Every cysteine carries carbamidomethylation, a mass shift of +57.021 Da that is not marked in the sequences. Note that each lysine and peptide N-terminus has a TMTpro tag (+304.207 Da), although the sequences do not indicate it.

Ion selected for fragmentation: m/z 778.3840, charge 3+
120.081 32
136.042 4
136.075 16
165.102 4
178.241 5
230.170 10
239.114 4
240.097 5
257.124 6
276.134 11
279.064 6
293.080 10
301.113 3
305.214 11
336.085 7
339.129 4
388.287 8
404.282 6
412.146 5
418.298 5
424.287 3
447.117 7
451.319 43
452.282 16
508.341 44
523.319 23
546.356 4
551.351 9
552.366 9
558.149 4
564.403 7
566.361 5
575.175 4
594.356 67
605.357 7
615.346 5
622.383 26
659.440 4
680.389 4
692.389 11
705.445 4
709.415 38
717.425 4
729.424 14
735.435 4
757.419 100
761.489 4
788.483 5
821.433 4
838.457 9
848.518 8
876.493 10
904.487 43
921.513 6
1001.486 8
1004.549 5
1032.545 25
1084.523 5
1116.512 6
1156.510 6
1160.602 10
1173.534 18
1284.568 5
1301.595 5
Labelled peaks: imm(F) 120.081 | imm(Y) 136.075 | int. QQ 257.124 | int. FQ 276.134 | int. DM[Dioxidation] 279.064 | int. M[Dioxidation]E 293.080 | int. QGD 301.113 | cleaved tag 305.214 | int. GDM[Dioxidation] 336.085 | a1+ 424.287 | y1+ 451.319 | b1+ 452.282 | y2+ 508.341 | b2+ 523.319 | a3+ 566.361 | b3+ 594.356 | y3-NH3+ 605.357 | y3+ 622.383 | y4-NH3+ 692.389 | y4+ 709.415 | a4+ 729.424 | b4+ 757.419 | y5-NH3+ 821.433 | y5+ 838.457 | a5+ 876.493 | b5+ 904.487 | y6+ 1001.486 | a6+ 1004.549 | b6+ 1032.545 | y7+ 1116.512 | y8-NH3+ 1156.510 | b7+ 1160.602 | y8+ 1173.534 | y9-NH3+ 1284.568 | y9+ 1301.595
Assignment: FAAYFQQGDM[Dioxidation]ESNGK
Chance of being right: 90%
Lower-ranked matches: none
PTMs: dioxidation on M10
Calculated mass: 2332.1291 Da
Precursor mass error: +0.5 ppm
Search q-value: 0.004
Measured neutral mass: 2332.130 Da
Order not shown by the fragments: none

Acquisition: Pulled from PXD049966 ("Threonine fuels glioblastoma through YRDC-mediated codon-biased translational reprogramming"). The sample was sourced from Homo sapiens. The sample: strain: GSC456; material: glioblastoma stem cells; health: glioblastoma; fraction: 04. The digest was prepared with trypsin. MS2 spectra: HCD, acquired on Orbitrap Fusion Lumos.